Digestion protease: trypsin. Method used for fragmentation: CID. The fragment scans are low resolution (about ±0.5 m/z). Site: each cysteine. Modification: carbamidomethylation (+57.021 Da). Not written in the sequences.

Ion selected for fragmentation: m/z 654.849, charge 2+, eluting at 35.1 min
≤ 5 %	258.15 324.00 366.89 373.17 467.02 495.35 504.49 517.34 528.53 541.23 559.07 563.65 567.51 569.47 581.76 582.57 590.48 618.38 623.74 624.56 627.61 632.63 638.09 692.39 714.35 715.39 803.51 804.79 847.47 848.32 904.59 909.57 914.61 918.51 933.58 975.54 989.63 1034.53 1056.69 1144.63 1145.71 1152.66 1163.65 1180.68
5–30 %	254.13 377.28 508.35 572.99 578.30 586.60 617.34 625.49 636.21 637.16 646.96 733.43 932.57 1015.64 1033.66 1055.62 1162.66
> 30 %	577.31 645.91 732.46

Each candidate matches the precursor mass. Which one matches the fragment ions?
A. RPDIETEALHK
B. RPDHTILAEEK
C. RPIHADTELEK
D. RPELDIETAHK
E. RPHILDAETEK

E - RPHILDAETEK.

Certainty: near certain
Annotation: 645.91 -> p-H2O^2, 732.46 -> b6, 577.31 -> y5, 932.57 -> b8, 1162.66 -> b10, 1055.62 -> y9, 508.35 -> b9-H2O^2, 733.43 -> b6 isotope, 254.13 -> b2, 377.28 -> y3, 578.30 -> y5 isotope, 1015.64 -> b9-H2O, 1033.66 -> b9, 1163.65 -> b10 isotope, 933.58 -> b8 isotope, 1152.66 -> y10, 803.51 -> b7, 1144.63 -> b10-H2O, 1056.69 -> y9 isotope, 504.49 -> b4, 692.39 -> y6, 258.15 -> y2-H2O, 914.61 -> b8-H2O, 918.51 -> y8, 904.59 -> a8, 1034.53 -> b9 isotope